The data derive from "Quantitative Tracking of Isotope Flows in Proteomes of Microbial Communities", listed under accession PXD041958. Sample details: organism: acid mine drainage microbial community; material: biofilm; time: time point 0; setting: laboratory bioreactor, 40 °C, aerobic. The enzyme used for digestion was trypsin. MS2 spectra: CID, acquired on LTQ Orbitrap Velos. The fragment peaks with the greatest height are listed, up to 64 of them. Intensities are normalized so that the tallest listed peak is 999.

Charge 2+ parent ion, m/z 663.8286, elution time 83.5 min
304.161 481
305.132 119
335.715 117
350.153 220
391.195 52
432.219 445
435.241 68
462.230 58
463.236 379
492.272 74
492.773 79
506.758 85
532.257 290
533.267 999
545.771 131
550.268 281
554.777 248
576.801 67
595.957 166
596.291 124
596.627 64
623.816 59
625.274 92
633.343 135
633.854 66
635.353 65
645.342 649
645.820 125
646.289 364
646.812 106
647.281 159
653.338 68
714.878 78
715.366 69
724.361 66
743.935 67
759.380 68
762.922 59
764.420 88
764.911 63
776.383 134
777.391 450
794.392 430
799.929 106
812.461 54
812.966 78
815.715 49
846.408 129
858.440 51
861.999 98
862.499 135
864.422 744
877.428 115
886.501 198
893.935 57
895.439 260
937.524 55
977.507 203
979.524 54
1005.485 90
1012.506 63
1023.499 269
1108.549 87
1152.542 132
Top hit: AFMLSLMTQER - near certain, 99%
Mods: none
Mass error: -3.4 ppm
Intensity explained: 68%
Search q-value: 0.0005
Measured neutral mass: 1325.643 Da
Residues whose order the peaks leave open: A1-F2, L6-M7
Peak assignments: 533.267 -> y4; 864.422 -> y7; 645.342 -> b6-H2O; 304.161 -> y2; 777.391 -> y6; 432.219 -> y3; 794.392 -> b7; 463.236 -> b4; 532.257 -> b5-H2O; 550.268 -> b5; 1023.499 -> b9; 895.439 -> b8; 554.777 -> y9++; 350.153 -> b3; 977.507 -> y8; 647.281 -> y5-NH3; 776.383 -> b7-H2O; 1152.542 -> b10; 545.771 -> y9-H2O++; 846.408 -> y7-H2O; 877.428 -> b8-H2O; 1005.485 -> b9-H2O; 1108.549 -> y9; 759.380 -> y6-H2O; 435.241 -> a4